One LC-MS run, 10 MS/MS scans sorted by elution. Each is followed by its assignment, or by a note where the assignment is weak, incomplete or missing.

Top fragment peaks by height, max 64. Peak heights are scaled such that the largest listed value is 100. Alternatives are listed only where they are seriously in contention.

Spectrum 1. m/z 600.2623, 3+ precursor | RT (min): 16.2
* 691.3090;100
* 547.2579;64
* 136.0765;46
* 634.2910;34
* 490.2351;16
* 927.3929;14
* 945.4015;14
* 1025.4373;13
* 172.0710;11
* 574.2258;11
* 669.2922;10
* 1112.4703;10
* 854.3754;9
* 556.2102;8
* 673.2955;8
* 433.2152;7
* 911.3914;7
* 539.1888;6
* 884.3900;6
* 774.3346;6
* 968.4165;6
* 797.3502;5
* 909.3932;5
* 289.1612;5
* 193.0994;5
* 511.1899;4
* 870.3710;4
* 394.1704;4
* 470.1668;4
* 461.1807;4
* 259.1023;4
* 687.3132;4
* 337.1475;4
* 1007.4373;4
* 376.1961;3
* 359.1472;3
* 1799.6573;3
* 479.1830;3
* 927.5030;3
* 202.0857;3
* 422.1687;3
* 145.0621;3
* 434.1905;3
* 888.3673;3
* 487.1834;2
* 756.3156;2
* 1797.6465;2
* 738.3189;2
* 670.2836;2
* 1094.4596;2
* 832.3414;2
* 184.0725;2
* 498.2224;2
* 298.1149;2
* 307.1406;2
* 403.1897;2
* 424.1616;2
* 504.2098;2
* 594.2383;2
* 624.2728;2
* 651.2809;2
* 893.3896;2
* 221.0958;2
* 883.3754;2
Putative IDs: no confident match
Observed mass: 1797.765 Da

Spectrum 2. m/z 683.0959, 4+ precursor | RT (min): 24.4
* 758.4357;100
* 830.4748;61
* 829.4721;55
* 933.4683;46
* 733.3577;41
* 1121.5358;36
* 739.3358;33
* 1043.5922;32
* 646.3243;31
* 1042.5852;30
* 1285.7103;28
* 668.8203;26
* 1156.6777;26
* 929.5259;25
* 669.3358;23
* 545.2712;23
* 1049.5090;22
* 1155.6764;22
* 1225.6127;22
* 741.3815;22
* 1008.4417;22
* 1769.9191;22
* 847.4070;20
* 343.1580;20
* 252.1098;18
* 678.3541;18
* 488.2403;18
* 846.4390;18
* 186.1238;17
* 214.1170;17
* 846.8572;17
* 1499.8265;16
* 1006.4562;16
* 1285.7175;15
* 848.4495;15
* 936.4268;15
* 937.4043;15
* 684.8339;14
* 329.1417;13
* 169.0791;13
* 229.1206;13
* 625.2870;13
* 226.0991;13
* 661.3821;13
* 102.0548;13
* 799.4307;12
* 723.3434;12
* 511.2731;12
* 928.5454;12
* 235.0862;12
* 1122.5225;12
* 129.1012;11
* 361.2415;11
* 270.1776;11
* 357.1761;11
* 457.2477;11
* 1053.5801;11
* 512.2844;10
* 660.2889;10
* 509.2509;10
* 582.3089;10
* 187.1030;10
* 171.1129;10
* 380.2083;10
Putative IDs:
1. AVVVHGDPDDLGKGGHELSLSTGNAGAR - 90%
Intensity explained: 16%; Bonds covered: 8 of 27; Source protein: Superoxide dismutase [Cu-Zn] (E5676_scaffold16G003320, A0A5D3CDY4); Observed mass: 2728.354 Da
Explained peaks: 102.0548 (imm. E) | 171.1129 (b2) | 270.1776 (b3) | 545.2712 (y6) | 646.3243 (y7) | 678.3541 (b7) | 733.3577 (y8) | 846.4390 (y9) | 933.4683 (y10)

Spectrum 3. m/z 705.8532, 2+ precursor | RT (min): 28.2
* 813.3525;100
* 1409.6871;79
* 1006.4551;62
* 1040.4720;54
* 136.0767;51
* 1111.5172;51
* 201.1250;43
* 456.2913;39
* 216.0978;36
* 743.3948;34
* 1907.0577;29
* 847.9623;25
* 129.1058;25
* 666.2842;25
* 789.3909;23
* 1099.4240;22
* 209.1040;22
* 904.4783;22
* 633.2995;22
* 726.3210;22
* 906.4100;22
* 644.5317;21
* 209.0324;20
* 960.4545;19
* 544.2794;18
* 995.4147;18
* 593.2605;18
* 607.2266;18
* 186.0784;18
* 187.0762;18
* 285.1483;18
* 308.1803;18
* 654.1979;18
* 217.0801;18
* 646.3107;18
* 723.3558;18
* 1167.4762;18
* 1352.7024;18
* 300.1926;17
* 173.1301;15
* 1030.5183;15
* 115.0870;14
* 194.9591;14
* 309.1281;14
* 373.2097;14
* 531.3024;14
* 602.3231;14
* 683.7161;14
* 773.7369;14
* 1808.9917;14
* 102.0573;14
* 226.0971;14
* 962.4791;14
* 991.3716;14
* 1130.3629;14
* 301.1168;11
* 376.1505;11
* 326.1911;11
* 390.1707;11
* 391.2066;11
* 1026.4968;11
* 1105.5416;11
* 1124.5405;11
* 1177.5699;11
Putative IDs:
1. SLVANLSAANC(cam)YK - 90%
Intensity explained: 24%; Bonds covered: 5 of 12; Observed mass: 1409.692 Da
Explained peaks: 136.0767 (imm. Y) | 173.1301 (a2) | 201.1250 (b2) | 300.1926 (b3) | 726.3210 (y6) | 813.3525 (y7) | 1040.4720 (y9) | 1111.5172 (y10)

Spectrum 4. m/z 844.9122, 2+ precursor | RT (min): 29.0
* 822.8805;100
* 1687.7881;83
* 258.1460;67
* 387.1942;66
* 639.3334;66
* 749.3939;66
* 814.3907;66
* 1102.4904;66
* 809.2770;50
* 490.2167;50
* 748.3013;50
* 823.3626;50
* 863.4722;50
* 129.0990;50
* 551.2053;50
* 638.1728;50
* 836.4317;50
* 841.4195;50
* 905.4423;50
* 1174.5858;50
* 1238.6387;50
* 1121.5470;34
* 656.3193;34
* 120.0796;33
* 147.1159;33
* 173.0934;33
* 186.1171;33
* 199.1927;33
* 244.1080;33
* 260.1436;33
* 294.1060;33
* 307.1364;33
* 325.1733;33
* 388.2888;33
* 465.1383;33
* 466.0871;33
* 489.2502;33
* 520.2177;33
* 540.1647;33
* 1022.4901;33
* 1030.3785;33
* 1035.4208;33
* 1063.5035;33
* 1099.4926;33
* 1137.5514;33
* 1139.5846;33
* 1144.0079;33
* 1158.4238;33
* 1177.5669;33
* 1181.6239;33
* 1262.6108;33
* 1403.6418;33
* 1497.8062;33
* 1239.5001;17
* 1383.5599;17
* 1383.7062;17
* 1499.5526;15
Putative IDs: unassigned
Observed mass: 1687.810 Da

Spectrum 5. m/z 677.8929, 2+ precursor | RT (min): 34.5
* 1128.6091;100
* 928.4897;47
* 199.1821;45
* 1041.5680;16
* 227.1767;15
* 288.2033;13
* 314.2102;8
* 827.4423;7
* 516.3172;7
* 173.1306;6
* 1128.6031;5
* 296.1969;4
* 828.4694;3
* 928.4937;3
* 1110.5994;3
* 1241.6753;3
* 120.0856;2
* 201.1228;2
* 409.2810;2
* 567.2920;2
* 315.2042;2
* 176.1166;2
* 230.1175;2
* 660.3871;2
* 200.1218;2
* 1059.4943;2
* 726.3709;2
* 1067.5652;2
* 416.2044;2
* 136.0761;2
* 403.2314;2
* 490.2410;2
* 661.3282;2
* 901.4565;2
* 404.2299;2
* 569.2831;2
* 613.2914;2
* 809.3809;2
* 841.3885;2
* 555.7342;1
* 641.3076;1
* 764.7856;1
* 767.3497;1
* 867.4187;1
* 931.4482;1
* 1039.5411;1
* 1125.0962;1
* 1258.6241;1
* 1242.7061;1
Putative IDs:
1. ILSIGEKKSHSR - 60%
2. other - 40%
Observed mass: 1353.771 Da
Explained peaks: 199.1821 (a2) | 201.1228 (internal LS) | 227.1767 (b2) | 296.1969 (b3-H2O) | 314.2102 (b3) | 409.2810 (b4-H2O) | 928.4937 (y8) | 1041.5680 (y9) | 1110.5994 (y10-H2O) | 1128.6091 (y10) | 1241.6753 (y11)

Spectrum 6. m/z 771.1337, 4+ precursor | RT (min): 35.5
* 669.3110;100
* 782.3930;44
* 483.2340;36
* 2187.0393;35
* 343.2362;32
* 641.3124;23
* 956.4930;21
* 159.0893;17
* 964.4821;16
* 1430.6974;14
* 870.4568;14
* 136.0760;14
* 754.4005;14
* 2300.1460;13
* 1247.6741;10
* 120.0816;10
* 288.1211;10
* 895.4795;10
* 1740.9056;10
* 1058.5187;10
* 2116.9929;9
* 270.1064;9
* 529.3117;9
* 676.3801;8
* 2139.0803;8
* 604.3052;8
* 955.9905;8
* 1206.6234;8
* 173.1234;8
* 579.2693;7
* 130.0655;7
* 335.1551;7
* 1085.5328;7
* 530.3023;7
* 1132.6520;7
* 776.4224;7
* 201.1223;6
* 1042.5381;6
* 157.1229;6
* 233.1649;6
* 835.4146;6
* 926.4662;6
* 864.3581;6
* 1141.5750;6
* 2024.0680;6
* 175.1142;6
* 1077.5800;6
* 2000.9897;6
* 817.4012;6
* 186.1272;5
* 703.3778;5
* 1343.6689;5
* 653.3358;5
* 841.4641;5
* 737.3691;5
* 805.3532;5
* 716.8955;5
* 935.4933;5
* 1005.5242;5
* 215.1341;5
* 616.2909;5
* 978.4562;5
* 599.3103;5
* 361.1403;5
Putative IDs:
1. RDPNWILADSNDQTAHDKNTLFWPVK - 90%
Intensity explained: 56%; Bonds covered: 11 of 25; Observed mass: 3080.506 Da
Explained peaks: 120.0816 (imm. F) | 159.0893 (imm. W) | 335.1551 (b5 2+) | 343.2362 (y3) | 483.2340 (b4) | 529.3117 (y4) | 641.3124 (a5) | 669.3110 (b5) | 676.3801 (y5) | 754.4005 (a6) | 782.3930 (b6) | 805.3532 (b14-NH3 2+) | 895.4795 (b7) | 1058.5187 (y18 2+) | 1085.5328 (y19-NH3 2+) | 1132.6520 (y9) | 1141.5750 (y20-H2O 2+) | 1247.6741 (y10) | 2000.9897 (y17) | 2187.0393 (y19) | 2300.1460 (y20)

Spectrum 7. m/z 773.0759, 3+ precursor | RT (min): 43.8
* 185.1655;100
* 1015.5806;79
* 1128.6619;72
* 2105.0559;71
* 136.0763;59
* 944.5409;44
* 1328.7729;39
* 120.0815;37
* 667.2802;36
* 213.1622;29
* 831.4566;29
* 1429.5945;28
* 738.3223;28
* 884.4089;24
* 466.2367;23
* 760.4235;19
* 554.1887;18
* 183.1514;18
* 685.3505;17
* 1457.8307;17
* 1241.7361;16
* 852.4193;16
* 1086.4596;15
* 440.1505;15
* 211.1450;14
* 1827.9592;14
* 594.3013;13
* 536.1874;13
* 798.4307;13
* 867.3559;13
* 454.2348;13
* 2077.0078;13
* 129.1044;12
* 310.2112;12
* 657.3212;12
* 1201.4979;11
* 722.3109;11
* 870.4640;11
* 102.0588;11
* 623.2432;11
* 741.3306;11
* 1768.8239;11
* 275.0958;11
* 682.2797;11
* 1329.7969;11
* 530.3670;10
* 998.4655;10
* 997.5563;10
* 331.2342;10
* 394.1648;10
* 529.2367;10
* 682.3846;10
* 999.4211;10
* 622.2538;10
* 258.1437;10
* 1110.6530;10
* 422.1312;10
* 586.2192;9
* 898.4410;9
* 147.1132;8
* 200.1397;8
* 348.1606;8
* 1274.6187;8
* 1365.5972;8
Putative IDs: not identified
Observed mass: 2316.206 Da

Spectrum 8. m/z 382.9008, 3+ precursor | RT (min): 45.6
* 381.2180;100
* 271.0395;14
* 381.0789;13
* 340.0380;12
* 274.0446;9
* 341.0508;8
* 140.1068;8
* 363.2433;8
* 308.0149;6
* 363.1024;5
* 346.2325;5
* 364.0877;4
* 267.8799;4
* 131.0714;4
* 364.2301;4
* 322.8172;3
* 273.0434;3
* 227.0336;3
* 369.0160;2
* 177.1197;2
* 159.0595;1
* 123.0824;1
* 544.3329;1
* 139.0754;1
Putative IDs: no peptide assigned
Observed mass: 1145.681 Da

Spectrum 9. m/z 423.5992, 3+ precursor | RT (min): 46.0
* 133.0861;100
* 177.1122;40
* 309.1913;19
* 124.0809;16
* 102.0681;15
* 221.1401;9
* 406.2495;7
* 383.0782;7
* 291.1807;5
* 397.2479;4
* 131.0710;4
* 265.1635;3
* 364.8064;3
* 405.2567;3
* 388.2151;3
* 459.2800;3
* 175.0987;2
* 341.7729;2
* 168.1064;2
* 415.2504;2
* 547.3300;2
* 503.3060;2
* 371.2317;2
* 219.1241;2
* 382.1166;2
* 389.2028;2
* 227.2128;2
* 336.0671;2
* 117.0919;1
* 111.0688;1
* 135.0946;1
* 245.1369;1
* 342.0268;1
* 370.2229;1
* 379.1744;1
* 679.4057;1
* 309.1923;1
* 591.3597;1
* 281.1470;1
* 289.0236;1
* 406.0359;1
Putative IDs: unidentified
Observed mass: 1267.776 Da

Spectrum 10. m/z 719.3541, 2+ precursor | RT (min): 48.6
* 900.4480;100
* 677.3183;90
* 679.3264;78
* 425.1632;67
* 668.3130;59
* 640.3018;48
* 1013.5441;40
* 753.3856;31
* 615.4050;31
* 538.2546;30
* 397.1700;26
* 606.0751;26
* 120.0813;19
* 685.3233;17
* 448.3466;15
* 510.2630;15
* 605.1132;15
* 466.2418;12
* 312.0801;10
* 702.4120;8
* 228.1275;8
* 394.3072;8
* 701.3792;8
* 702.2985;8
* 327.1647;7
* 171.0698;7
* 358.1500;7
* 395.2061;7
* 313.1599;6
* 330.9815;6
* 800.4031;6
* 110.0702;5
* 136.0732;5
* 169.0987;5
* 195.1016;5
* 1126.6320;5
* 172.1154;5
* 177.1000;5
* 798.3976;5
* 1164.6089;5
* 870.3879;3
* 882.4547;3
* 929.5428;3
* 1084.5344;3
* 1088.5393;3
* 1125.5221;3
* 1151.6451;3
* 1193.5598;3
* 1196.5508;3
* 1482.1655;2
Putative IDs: unassigned
Observed mass: 1436.694 Da

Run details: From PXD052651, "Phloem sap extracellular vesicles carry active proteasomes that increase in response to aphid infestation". The sample under study is from Cucumis melo var. momordica. The study characterises the proteome of extracellular vesicles isolated from melon phloem sap and asks how it changes in response to aphid infestation. Vesicle samples from aphid-infested and non-infested plants were analysed; each run holds two pooled samples, with two runs per condition. Sample details: material: phloem sap extracellular vesicles. Enzymatic digestion was performed using trypsin. Acquisition was done on TripleTOF 5600.